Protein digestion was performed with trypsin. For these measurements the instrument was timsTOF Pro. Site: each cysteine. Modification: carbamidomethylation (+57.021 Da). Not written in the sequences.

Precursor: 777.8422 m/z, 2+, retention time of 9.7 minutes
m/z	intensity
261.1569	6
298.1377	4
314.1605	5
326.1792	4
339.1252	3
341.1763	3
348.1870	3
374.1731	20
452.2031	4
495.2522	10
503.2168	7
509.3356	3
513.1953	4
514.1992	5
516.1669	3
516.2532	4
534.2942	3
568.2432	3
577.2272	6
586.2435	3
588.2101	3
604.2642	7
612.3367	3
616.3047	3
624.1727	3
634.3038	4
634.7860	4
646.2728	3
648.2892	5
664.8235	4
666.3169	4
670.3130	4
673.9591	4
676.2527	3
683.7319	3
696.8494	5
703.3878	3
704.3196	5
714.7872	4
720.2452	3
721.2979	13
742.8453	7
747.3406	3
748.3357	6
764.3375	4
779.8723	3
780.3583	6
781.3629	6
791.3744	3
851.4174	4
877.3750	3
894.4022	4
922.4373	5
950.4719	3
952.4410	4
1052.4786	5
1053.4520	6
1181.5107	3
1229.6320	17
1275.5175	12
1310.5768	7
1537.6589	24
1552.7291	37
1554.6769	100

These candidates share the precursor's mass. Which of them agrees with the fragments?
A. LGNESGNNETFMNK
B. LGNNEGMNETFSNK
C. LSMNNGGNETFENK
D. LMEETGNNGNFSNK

The answer is LMEETGNNGNFSNK, option D. Matched fragment ions of the b and y series: 2 for A, 4 for B, 2 for C and 13 for D.

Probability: 0.99
Fragment matches: 1554.6769 -> parent; 374.1731 -> b3; 721.2979 -> y13^2+; 495.2522 -> y4; 604.2642 -> b5; 1310.5768 -> y12; 503.2168 -> b4; 781.3629 -> y7 13C; 780.3583 -> y7; 261.1569 -> y2; 1052.4786 -> y10; 666.3169 -> y6; 894.4022 -> y8; 877.3750 -> y8-NH3; 586.2435 -> b5-H2O; 1181.5107 -> y11; 348.1870 -> y3